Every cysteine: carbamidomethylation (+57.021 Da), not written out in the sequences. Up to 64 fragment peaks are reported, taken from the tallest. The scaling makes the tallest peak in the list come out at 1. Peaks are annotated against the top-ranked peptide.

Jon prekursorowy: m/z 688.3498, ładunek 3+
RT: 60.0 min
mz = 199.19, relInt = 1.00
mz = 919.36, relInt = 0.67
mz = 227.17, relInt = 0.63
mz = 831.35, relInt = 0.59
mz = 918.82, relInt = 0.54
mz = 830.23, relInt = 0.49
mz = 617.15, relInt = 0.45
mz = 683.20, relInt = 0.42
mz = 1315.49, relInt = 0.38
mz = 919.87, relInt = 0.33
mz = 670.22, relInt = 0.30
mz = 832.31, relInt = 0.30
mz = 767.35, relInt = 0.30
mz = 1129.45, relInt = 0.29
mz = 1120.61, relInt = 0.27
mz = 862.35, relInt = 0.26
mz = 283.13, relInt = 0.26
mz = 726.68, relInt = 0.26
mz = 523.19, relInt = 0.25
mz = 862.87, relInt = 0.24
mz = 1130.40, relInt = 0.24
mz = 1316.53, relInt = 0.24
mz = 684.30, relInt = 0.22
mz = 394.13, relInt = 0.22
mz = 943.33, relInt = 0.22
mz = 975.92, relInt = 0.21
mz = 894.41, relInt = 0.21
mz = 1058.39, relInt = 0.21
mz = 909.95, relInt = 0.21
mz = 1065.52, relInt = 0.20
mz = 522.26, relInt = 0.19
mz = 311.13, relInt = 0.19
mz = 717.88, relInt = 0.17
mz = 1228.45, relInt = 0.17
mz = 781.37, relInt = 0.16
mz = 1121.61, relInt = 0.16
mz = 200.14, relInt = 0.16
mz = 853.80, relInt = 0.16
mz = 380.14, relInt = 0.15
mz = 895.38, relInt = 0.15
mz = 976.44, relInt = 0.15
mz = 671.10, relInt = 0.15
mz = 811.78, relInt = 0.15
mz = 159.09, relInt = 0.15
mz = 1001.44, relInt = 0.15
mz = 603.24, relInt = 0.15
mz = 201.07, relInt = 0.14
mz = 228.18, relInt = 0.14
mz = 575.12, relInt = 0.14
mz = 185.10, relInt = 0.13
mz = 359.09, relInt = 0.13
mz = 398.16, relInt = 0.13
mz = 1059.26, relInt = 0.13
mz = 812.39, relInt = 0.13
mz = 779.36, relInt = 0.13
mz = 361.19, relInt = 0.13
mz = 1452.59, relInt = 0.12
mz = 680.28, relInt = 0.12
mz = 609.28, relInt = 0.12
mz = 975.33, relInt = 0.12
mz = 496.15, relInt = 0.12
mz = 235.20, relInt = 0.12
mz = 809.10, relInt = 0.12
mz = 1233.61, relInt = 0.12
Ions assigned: 199.19 -> a2 | 919.36 -> y16++ | 227.17 -> b2 | 830.23 -> y6 | 617.15 -> b12++ | 683.20 -> y5 | 1315.49 -> y11 | 1129.45 -> y9 | 1120.61 -> b11 | 862.35 -> y15++ | 726.68 -> y12++ | 523.19 -> y4 | 1130.40 -> y9 isotope | 1316.53 -> y11 isotope | 684.30 -> y5 isotope | 394.13 -> y3 | 943.33 -> y7 | 975.92 -> y17++ | 1058.39 -> y8 | 909.95 -> y16-H2O++ | 717.88 -> y12-H2O++ | 1228.45 -> y10 | 1121.61 -> b11 isotope | 811.78 -> y14++ | 1059.26 -> y8 isotope | 1452.59 -> y12 | 1233.61 -> b12
Interpretation: LLLTGLHSVADIFCESCK, 99%
Modified residues: only the fixed ones; Molecular formula: C90H147N23O28S2; Calculated mass: 2062.0227 Da; Bonds covered: 14 of 17; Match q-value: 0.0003; From protein: Protein yippee-like 4 (YPEL4, Q96NS1); Location: 74-91; Stretches of unproven order: G5-L6, S16-K18

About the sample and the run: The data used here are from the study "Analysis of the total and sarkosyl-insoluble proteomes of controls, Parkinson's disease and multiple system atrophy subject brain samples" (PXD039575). The biological material was derived from Homo sapiens. Experimental condition: material: post-mortem brain tissue. The protein sample was treated with trypsin for digestion. Data were collected with HCD fragmentation on Orbitrap Fusion Lumos. Fragment masses are of low resolution, good to about 0.5 m/z.